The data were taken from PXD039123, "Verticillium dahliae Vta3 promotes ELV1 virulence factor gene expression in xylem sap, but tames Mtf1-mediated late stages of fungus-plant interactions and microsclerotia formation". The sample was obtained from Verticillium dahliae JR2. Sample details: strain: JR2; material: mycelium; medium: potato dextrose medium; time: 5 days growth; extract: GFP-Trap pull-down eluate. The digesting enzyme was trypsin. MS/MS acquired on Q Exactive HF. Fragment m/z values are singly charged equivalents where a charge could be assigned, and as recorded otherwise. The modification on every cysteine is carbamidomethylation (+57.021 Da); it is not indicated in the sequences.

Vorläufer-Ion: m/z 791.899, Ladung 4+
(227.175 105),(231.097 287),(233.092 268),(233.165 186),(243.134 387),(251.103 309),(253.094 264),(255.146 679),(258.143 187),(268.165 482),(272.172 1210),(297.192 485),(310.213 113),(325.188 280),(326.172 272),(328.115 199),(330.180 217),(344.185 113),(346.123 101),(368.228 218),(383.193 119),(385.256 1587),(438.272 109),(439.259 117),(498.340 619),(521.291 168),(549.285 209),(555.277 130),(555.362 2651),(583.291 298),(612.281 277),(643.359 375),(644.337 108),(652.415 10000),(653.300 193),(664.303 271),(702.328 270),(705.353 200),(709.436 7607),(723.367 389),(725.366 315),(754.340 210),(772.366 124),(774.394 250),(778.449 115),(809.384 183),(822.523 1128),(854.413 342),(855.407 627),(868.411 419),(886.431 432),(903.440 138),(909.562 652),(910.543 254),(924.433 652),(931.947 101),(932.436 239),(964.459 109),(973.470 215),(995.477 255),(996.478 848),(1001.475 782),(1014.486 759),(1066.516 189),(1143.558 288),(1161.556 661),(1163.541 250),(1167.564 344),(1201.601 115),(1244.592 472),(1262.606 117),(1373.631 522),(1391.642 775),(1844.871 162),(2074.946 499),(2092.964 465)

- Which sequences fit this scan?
  1. ELTLEHYQFTEKDLDTEYSLGPGILPR | 99%

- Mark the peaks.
  272.172 y2, 385.256 y3, 498.340 y4, 555.362 y5, 652.415 y6, 709.436 y7, 822.523 y8, 909.562 y9, 903.440 y23^3, 243.134 b2, 344.185 b3, 723.367 b6, 886.431 b7, 1014.486 b8, 1161.556 b9, 1262.606 b10, 1391.642 b11, 583.291 b14^3, 931.947 b15^2, 2092.964 b17, 255.146 y2-NH3, 368.228 y3-NH3, 326.172 b3-H2O, 439.259 b4-H2O, 705.353 b6-H2O, 868.411 b7-H2O, 996.478 b8-H2O, 1143.558 b9-H2O, 1244.592 b10-H2O, 1373.631 b11-H2O, 809.384 b13-NH3^2, 1844.871 b15-H2O, 973.470 b16-H2O^2, 2074.946 b17-H2O, 1163.541 b19-NH3^2, 227.175 int IL, 231.097 int TE, 233.092 int YS-H2O, 251.103 int YS, 258.143 int EK, 268.165 int LGP, 325.188 int LGPG, 328.115 int DTE-H2O, 346.123 int DTE

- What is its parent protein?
  2-oxoglutarate dehydrogenase, mitochondrial (VDGE_10018, A0A444RYP0), residues 185 to 211 (shared; other genes: 1).